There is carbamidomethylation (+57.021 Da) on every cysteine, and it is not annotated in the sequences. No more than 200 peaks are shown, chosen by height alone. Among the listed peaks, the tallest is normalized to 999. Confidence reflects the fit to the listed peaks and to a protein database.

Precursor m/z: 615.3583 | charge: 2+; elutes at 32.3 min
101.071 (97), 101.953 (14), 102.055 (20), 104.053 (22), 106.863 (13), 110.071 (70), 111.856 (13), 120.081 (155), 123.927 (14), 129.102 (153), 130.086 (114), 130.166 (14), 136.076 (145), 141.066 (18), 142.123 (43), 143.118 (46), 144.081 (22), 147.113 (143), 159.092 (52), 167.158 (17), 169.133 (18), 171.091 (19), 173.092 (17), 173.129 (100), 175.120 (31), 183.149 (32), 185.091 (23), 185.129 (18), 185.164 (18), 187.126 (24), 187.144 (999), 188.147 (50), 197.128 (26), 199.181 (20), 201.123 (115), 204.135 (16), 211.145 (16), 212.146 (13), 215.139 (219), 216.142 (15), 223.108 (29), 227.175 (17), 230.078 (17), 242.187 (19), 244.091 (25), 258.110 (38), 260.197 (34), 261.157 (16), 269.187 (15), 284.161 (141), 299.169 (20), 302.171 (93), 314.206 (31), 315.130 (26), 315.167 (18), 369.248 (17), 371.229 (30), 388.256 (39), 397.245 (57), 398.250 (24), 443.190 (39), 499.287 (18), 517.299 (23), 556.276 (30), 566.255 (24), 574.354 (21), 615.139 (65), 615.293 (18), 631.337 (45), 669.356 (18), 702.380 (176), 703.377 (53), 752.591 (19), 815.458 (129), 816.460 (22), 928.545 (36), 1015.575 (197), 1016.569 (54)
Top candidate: TISLIANEQIK
Assignment confidence: 99%
Modified residues: none | Calculated mass: 1228.7027 Da | Mass error: -0.5 ppm | Share of listed intensity explained: 73% | Cleavages seen: 9 of 10 | Protein match: Alpha-2-macroglobulin (LOC106580921, A0A1S3NRT6) | Protein positions: 61-71 | Protein's organism: Salmo salar | Termini: one end was not made by the enzyme
Fragment annotation: 187.144 a2+, 215.139 b2+, 1015.575 y9+, 702.380 y6+, 129.102 y1-H2O+, 147.113 y1+, 284.161 b3-H2O+, 815.458 y7+, 201.123 internal IS, 130.086 y1-NH3+, 173.129 internal IS-CO, 101.071 imm(Q), 302.171 b3+, 397.245 b4-H2O+, 703.377 y6+ M+1, 188.147 a2+ M+1, 631.337 y5+, 443.190 internal ANEQ, 388.256 y3+, 258.110 internal EQ, 928.545 y8+, 260.197 y2+, 314.206 internal ISL, 371.229 y3-NH3+, 315.130 internal ANE, 197.128 b2-H2O+, 244.091 internal NE, 398.250 b4-H2O+ M+1, 517.299 y4+, 816.460 y7+ M+1, 199.181 internal LI-CO, 299.169 internal IAN, 102.055 imm(E), 242.187 y2-H2O+, 499.287 y4-H2O+, 185.129 internal IA, 227.175 internal LI, 216.142 b2+ M+1

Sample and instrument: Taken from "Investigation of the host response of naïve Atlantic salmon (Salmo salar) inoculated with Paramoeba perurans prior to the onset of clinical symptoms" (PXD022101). This sample is of Salmo salar origin. Proteins were subjected to digestion with trypsin. Note that the data were acquired on Q Exactive with HCD fragmentation.